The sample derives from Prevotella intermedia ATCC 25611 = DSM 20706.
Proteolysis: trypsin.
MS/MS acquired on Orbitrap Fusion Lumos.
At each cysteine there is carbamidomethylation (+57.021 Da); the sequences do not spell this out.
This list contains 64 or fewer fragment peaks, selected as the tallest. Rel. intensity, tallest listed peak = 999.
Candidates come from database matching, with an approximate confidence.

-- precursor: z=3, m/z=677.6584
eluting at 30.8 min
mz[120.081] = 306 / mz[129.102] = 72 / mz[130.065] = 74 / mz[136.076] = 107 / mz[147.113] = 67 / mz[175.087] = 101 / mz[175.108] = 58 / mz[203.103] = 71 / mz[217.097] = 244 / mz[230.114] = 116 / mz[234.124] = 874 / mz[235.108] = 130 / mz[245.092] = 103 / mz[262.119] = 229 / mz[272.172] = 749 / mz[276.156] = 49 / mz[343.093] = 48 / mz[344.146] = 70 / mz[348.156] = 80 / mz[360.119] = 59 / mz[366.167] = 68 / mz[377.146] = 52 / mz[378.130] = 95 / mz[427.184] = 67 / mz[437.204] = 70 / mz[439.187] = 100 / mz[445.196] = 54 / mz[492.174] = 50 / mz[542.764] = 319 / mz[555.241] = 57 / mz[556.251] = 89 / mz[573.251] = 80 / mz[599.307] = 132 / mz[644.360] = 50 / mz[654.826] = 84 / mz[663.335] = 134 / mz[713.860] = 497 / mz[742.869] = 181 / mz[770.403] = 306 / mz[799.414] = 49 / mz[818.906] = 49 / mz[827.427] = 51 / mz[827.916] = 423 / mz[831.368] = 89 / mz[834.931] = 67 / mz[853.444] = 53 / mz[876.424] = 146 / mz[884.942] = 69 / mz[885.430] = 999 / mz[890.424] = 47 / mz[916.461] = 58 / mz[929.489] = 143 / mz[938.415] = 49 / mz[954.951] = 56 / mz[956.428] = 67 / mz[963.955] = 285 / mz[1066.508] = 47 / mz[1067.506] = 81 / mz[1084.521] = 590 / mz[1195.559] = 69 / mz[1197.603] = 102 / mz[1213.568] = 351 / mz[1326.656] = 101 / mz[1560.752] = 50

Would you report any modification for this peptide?
The answer is yes: dioxidation on M15.

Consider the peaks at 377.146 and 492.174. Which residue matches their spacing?
The match is aspartate (D): gap 115.028, residue mass 115.027.

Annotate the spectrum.
885.430 (y15^2) | 234.124 (a2) | 1084.521 (y9) | 713.860 (y12^2) | 827.916 (y14^2) | 542.764 (y9^2) | 120.081 (immonium F) | 770.403 (y13^2) | 262.119 (b2) | 876.424 (y15-H2O^2) | 663.335 (y11^2) | 599.307 (y10^2) | 230.114 (internal TQ) | 245.092 (b2-NH3) | 1197.603 (y10) | 439.187 (y3) | 378.130 (internal FDD) | 831.368 (y7) | 654.826 (y11-NH3^2) | 129.102 (y1-H2O) | 344.146 (internal DDL) | 147.113 (y1) | 360.119 (b3-NH3) | 445.196 (internal DDLT) | 377.146 (b3) | 492.174 (b4) | 818.906 (y14-H2O^2) | 276.156 (y2) | 1066.508 (y9-H2O)

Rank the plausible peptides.
* NFDDLTQIPRPTGHM[Dioxidation]EK [probable, 90%]

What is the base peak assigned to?
Ion: y15^2. m/z: 885.430. Corresponds to the last 15 residues (DDLTQIPRPTGHMEK), charge 2+.

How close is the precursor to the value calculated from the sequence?
With a calculated m/z of 677.6582, the error comes to +0.3 ppm.

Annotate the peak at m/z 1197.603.
What appears at m/z 1197.603 is y10, namely the last 10 residues (IPRPTGHMEK), charge 1+.

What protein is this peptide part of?
Cytosol non-specific dipeptidase (CTM62_07765, A0A2D3L7S6), residues 15 to 31; number of other genes with the same peptide: 12.